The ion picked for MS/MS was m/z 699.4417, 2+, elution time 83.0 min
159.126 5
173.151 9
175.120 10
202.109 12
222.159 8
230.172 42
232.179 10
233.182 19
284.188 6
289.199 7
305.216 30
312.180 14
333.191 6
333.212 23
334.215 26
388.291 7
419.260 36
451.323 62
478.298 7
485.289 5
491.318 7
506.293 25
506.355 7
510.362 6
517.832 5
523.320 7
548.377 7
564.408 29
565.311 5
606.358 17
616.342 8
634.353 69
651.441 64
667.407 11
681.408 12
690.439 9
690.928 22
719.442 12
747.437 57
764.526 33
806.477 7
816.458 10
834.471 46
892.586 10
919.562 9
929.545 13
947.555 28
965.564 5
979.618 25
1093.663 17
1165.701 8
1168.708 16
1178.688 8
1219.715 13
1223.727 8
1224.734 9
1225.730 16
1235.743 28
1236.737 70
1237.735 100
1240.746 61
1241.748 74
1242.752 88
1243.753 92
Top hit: [TMTpro]-NSQLSLK[TMTpro]
Certainty: 0.99
Modified residues: a TMTpro tag on the N-terminus and a TMTpro tag on K7 | Molecular formula: C49[13C]14H110N12[15N]4O18 | Monoisotopic mass: 1396.8535 Da | Bond coverage: 6 of 6 | Neutral mass: 1396.869 Da | Residues whose order the peaks leave open: none
Peak identities:
| m/z | ion |
|---|---|
| 451.323 | y1 +K[TMTpro] |
| 564.408 | y2 +L |
| 651.441 | y3 +S |
| 764.526 | y4 +L |
| 892.586 | y5 +Q |
| 979.618 | y6 +S |
| 419.260 | b1 +[TMTpro]-N |
| 506.293 | b2 +S |
| 634.353 | b3 +Q |
| 747.437 | b4 +L |
| 834.471 | b5 +S |
| 947.555 | b6 +L |
| 616.342 | b3-H2O |
| 816.458 | b5-H2O |
| 929.545 | b6-H2O |
| 478.298 | a2 |
| 606.358 | a3 |
| 719.442 | a4 |
| 806.477 | a5 |
| 919.562 | a6 |
| 690.439 | parent-H2O 2+ |
| 690.928 | parent-NH3 2+ |
| 305.216 | intact tag |

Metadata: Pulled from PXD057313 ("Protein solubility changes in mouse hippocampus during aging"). Organism of origin: Mus musculus. Experimental condition: run type: fraction series; material: hippocampus; fraction: 8. For digestion, trypsin was used. Instrument: Orbitrap Exploris 480, HCD.